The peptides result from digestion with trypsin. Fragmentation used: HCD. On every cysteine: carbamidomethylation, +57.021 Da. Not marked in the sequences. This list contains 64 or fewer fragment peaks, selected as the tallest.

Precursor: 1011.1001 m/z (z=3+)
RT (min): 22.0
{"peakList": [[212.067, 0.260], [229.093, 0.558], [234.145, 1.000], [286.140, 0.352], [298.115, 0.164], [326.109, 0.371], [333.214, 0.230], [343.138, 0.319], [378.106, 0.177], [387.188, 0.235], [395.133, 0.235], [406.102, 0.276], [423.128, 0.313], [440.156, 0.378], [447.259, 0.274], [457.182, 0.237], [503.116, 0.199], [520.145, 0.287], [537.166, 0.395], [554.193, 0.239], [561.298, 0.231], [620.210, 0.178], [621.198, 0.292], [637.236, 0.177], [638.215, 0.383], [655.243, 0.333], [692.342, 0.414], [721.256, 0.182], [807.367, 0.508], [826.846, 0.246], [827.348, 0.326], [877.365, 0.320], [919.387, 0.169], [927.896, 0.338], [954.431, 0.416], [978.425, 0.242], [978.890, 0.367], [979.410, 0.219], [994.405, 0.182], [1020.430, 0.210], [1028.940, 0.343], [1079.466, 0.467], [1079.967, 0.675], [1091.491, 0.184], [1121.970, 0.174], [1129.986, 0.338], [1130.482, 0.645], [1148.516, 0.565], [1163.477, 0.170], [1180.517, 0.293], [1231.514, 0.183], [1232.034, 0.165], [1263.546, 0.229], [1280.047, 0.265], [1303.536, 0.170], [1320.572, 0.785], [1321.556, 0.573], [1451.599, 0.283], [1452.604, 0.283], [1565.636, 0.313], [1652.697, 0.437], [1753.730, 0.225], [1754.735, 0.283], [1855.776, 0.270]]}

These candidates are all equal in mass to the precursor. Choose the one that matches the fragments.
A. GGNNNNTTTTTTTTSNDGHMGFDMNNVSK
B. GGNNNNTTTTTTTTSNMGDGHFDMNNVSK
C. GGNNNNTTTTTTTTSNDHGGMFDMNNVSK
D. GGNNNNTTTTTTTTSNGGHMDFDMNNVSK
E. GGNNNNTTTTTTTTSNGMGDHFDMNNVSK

GGNNNNTTTTTTTTSNMGDGHFDMNNVSK, labeled B.

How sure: 0.99
Fragment annotation:
y2 +SK 234.145
y3 +V 333.214
y4 +N 447.259
y5 +N 561.298
y6 +M 692.342
y7 +D 807.367
y8 +F 954.431
y9 +H 1091.491
y10 +G 1148.516
y11 +D 1263.546
y12 +G 1320.572
y13 +M 1451.599
y14 +N 1565.636
y15 +S 1652.697
y15^2 826.846
y16 +T 1753.730
y16^2 877.365
y17^2 +T 927.896
y18^2 +T 978.425
y19^2 +T 1028.940
y20^2 +T 1079.466
y21^2 +T 1129.986
y22^2 +T 1180.517
b3 +GGN 229.093
b4 +N 343.138
b5 +N 457.182
y10-H2O 1130.482
y12-NH3 1303.536
y17-NH3^2 919.387
y19-NH3^2 1020.430
b3-NH3 212.067
b4-NH3 326.109
b5-NH3 440.156
b6-NH3 554.193
b7-NH3 655.243
y15^2 isotope 827.348
y20^2 isotope 1079.967
y13 isotope 1452.604
y16 isotope 1754.735